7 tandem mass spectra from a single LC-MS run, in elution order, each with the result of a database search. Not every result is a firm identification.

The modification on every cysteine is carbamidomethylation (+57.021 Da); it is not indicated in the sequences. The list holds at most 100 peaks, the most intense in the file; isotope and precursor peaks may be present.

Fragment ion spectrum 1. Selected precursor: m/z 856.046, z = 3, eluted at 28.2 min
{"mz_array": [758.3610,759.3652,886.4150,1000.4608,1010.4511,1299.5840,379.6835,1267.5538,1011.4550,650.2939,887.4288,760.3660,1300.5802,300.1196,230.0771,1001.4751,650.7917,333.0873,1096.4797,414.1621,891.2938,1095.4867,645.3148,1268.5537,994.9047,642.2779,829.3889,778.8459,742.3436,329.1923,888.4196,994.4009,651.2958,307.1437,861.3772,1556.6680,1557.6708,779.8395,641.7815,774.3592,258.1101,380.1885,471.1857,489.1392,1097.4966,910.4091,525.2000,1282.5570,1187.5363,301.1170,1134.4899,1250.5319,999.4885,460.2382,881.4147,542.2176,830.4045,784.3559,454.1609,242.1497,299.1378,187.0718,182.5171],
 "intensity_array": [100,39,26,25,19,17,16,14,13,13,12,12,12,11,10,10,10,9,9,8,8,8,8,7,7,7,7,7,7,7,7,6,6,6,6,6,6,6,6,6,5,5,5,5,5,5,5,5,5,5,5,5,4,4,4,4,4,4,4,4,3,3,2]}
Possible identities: unidentified
Neutral mass: 2565.116 Da

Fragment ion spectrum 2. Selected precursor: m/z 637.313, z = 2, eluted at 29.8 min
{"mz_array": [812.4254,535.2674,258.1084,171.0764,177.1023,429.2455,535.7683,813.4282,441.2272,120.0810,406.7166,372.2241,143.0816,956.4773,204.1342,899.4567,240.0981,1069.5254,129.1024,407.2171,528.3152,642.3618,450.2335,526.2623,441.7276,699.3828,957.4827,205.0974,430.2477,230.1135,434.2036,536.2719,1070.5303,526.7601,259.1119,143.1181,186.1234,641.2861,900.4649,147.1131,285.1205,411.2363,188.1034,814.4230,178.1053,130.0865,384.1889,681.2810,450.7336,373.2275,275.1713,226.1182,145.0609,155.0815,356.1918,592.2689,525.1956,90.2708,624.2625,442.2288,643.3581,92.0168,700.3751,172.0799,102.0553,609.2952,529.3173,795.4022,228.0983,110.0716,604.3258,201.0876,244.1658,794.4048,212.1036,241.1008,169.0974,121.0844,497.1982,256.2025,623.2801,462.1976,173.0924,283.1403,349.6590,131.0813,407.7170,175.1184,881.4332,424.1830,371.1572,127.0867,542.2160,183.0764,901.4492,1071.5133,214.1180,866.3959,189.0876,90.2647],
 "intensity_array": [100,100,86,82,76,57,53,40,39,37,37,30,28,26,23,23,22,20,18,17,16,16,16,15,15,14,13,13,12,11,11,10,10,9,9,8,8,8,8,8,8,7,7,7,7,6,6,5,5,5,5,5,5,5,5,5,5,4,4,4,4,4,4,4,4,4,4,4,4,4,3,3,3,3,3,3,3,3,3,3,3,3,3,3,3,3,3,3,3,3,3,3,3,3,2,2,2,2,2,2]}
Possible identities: no confident match
Neutral mass: 1272.611 Da

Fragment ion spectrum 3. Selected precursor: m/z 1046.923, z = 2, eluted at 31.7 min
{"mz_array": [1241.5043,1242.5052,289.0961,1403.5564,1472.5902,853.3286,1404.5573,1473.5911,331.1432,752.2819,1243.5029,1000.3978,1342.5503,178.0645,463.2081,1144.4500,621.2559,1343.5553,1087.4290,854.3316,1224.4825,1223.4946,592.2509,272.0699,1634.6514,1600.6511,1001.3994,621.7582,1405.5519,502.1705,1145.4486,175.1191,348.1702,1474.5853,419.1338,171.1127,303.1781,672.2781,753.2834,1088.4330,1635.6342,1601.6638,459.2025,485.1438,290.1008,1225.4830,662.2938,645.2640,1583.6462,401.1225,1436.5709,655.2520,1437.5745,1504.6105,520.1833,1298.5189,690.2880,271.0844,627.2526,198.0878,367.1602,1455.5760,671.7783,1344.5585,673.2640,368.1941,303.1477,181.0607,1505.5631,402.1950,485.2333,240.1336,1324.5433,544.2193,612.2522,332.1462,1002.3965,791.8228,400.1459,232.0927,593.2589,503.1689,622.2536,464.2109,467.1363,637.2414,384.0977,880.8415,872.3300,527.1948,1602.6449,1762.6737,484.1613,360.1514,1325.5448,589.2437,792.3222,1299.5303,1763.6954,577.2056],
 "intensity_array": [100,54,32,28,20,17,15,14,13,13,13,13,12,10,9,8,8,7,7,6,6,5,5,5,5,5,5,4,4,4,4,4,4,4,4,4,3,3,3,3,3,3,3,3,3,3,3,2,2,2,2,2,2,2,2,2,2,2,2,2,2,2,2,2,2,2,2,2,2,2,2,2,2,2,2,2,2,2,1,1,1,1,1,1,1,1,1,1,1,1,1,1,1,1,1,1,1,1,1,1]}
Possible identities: no confident match
Neutral mass: 2091.831 Da

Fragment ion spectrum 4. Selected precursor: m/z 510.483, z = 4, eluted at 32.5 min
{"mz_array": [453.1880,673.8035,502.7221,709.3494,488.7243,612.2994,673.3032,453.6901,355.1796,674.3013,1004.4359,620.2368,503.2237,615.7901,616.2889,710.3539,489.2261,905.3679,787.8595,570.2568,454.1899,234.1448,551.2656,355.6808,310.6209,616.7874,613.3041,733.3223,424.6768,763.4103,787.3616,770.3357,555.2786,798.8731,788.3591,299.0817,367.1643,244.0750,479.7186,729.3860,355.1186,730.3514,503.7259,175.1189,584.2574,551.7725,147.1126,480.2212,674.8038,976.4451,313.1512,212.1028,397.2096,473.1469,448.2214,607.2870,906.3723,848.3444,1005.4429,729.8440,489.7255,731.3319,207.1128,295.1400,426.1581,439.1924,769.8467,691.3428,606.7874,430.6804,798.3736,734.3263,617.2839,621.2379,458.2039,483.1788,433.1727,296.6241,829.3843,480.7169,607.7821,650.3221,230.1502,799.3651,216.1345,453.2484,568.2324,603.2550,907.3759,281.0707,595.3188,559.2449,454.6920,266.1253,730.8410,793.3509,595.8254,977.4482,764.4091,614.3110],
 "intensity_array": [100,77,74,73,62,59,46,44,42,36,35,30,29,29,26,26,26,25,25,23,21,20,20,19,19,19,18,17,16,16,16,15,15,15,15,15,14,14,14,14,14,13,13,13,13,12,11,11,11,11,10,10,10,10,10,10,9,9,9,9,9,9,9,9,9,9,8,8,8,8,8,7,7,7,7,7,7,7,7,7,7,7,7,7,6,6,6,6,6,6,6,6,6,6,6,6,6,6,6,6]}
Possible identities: unidentified
Neutral mass: 2037.903 Da

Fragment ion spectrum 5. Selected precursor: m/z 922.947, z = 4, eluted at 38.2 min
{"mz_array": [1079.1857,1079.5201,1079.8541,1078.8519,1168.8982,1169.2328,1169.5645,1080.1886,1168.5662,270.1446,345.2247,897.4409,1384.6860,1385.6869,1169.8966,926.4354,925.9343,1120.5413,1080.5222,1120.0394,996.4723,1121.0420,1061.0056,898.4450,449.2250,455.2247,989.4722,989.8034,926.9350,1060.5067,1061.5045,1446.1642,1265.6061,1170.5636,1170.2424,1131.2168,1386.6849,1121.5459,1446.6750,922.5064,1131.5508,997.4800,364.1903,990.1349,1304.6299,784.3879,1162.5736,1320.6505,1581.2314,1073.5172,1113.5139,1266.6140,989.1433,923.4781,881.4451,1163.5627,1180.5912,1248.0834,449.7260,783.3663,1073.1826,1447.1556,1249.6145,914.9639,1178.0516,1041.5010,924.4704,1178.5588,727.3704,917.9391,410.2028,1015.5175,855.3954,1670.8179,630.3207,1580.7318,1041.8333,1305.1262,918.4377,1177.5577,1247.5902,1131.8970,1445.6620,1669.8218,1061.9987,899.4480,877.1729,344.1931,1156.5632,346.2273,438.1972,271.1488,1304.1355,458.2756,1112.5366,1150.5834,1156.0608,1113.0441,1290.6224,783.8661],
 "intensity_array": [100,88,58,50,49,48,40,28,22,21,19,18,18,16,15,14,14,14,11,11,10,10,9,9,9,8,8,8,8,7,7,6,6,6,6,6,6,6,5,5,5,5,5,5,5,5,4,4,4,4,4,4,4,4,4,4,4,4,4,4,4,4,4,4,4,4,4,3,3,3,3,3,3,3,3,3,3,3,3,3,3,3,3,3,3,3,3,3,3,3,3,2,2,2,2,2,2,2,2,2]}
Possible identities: no reliable match
Neutral mass: 3687.759 Da

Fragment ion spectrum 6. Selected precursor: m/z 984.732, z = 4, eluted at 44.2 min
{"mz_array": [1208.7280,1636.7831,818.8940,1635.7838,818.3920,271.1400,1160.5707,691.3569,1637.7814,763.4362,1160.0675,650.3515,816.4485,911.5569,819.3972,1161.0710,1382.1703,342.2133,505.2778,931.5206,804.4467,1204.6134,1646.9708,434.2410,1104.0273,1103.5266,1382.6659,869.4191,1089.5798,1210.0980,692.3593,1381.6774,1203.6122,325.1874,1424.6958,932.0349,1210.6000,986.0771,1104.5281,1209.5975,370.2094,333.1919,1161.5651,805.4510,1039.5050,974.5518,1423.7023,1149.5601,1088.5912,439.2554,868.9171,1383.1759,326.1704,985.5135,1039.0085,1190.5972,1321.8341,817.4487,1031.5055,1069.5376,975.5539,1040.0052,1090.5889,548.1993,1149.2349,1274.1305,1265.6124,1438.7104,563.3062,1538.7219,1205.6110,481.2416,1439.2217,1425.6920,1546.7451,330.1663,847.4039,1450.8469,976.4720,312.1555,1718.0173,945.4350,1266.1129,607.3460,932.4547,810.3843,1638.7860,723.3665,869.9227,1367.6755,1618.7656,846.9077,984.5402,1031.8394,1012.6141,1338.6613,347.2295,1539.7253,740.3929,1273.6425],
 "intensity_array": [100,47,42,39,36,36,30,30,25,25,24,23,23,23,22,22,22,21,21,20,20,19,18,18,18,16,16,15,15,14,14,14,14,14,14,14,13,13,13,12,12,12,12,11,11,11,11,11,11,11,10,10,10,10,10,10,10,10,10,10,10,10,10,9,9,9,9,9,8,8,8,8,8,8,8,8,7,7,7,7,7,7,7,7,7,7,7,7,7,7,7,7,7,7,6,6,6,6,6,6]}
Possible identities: not identified
Neutral mass: 3934.899 Da

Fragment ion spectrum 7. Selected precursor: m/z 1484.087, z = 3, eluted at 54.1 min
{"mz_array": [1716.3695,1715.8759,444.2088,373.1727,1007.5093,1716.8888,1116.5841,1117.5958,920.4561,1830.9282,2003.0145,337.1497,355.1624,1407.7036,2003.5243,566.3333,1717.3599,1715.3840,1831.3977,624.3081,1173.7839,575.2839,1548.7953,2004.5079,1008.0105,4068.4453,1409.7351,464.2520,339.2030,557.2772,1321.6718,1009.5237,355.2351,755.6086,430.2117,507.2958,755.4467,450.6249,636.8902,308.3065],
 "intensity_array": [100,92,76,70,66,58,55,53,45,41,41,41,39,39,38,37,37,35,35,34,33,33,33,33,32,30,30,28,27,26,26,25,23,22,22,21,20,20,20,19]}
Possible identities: none found
Neutral mass: 4449.239 Da

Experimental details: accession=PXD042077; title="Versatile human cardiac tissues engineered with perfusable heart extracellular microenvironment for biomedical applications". The sample was sourced from Sus scrofa domesticus. Decellularized porcine heart extracellular matrix (HEM) hydrogel, used as a scaffold for engineered human cardiac tissues, was profiled by bottom-up proteomics. The design tests reproducibility across production batches from one donor (A#1–A#3) and across different donor hearts (A, B, C). Conditions of this sample: material: decellularized heart extracellular matrix hydrogel. Peptides were produced with trypsin as the protease. The mass spectrometer used was Q Exactive HF, with HCD as the fragmentation method.